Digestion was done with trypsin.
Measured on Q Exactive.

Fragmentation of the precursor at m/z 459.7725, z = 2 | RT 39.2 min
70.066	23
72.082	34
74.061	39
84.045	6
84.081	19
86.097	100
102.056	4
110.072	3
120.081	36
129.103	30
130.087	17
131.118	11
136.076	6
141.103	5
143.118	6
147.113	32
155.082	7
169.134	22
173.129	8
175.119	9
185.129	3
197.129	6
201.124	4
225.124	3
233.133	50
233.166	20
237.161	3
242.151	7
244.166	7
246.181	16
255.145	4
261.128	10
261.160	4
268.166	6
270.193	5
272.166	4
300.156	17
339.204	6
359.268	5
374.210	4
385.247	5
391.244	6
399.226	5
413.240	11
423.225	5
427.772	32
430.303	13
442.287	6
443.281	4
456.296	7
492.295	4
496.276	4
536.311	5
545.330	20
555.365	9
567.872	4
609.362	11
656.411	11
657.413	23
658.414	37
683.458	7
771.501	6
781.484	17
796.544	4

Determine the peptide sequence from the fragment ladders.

A precursor at m/z 459.7725 with charge 2+ means a neutral mass of 917.530 Da.

Take water plus a proton (19.018) as the start and read the y series from the C-terminus:
y1 147.113: +128.095 = K
y2 246.181: +99.068 = V
y3 359.268: +113.087 = L/I
y4 430.303: +71.035 = A
y5 545.330: +115.027 = D
y6 658.414: +113.084 = L/I
y7 771.501: +113.087 = L/I
Subtracting the last y ion from MH+: 147.04 = M(+15.99)

Here is the b series, read from the N-terminus and starting from a proton (1.007):
b2 261.128: +260.121 = tentatively L/I + M(+15.99), or P + Y, order unknown
b3 374.210: +113.082 = L/I

Match: M[+15.9949]LLDALVK, calculated mass 917.526 Da. The masses do not tell L from I, so that choice is not read from the ladders.

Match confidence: 0.99
Labelled peaks: {"72.08": "immonium V", "84.08": "immonium K-NH3", "86.10": "immonium L/I", "129.10": "y1-H2O", "130.09": "y1-NH3", "147.11": "y1", "197.13": "b2-CH4SO", "233.13": "a2", "246.18": "y2", "261.13": "b2", "300.16": "internal LDA", "359.27": "y3", "374.21": "b3", "399.23": "internal DALV", "413.24": "internal LLDA", "427.77": "p-CH4SO^2", "430.30": "y4", "496.28": "b5-CH4SO", "545.33": "y5", "609.36": "b6-CH4SO", "658.41": "y6", "771.50": "y7"}